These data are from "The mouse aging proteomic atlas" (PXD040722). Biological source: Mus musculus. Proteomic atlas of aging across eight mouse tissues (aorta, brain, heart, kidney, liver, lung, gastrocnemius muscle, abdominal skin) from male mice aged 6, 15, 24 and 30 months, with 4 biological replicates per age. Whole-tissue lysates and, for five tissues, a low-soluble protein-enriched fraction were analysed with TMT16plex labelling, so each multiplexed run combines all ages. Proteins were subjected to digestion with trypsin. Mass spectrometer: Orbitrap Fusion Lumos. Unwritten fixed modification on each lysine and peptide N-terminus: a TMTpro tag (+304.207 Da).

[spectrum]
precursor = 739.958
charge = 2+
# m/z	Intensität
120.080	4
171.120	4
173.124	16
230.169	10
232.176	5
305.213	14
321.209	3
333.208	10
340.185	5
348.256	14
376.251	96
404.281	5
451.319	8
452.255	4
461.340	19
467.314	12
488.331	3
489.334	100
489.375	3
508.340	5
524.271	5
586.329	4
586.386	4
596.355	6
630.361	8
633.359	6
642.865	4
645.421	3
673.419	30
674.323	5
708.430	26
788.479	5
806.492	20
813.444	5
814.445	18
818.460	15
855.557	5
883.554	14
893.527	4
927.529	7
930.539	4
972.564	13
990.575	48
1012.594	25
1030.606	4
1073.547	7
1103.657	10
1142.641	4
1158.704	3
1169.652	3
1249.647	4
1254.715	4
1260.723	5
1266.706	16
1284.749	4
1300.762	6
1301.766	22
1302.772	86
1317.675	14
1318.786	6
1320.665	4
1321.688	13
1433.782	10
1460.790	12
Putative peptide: none found
Precursor neutral mass: 1477.901 Da